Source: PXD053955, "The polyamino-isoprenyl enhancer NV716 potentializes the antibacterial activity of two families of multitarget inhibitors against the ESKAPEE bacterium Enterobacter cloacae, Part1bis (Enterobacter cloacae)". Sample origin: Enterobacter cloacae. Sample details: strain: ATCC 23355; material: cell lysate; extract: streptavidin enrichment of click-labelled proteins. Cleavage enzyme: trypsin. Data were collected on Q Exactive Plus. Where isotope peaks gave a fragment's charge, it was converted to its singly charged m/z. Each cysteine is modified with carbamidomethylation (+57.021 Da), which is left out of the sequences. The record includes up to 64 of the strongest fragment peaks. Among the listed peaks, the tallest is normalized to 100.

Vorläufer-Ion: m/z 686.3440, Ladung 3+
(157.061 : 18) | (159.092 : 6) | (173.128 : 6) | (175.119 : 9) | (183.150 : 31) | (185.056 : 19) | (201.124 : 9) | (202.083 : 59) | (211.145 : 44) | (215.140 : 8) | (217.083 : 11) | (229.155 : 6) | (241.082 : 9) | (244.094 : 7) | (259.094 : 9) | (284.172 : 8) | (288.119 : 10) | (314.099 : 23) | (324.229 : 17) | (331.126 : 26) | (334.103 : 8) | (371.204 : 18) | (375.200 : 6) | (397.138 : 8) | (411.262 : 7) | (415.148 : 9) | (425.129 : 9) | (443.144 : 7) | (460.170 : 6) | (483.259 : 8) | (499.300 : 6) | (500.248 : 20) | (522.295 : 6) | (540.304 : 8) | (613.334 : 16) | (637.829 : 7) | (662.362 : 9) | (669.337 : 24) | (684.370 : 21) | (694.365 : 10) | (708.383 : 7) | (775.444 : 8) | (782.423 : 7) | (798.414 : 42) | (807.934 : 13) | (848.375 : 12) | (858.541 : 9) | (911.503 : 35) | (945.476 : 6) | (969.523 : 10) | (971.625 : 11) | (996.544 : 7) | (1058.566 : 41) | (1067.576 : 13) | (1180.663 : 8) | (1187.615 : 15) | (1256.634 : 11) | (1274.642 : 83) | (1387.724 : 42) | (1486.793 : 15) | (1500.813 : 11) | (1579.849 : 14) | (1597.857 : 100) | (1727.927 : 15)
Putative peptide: SNEEPLLSEFINAIESHK
How sure: 99%
Mass error: -0.5 ppm; Matched intensity: 73%; Bond coverage: 15 of 17; Protein: Cytosine-specific methyltransferase (HWQ14_02120, A0A7H8UAQ8); Protein positions: 177-194; Organism: Enterobacter cloacae; Neutral mass: 2056.010 Da
What each peak is:
284.172  y2
371.204  y3
500.248  y4
613.334  y5
684.370  y6
798.414  y7
911.503  y8
1058.566  y9
1187.615  y10
1274.642  y11
637.829  y11(2+)
1387.724  y12
694.365  y12(2+)
1500.813  y13
1597.857  y14
202.083  b2
331.126  b3
460.170  b4
1256.634  y11-18
1579.849  y14-18
185.056  b2-17
314.099  b3-17
443.144  b4-17
173.128  int LS-28
183.150  int PL-28
201.124  int LS
211.145  int PL
217.083  int SE
241.082  int EE-18
244.094  int NE
259.094  int EE
324.229  int PLL
411.262  int PLLS
540.304  int PLLSE